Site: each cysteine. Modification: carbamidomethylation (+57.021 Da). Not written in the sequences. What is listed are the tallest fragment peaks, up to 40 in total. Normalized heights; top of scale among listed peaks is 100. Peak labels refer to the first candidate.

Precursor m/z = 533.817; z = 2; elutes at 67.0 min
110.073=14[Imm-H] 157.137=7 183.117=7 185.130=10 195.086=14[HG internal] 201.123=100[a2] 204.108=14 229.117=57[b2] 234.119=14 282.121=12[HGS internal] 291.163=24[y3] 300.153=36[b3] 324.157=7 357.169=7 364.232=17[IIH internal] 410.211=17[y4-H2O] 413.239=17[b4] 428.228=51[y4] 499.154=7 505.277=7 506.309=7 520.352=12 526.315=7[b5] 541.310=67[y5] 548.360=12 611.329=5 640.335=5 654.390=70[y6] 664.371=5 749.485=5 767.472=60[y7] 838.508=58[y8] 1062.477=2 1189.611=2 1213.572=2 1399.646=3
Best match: DLALIIHGSK (prob. 99%)
Modified residues: none; Formula: C48H83N13O14; Calculated monoisotopic mass: 1065.6182 Da; Explained intensity: 81%; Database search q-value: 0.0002; Neutral mass: 1065.619 Da; Residues the ladder does not order: D1-L2, G8-K10

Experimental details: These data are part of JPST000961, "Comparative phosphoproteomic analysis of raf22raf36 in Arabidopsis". Sample organism: Arabidopsis thaliana. Digestion protease: trypsin. Instrument of acquisition: TripleTOF 5600.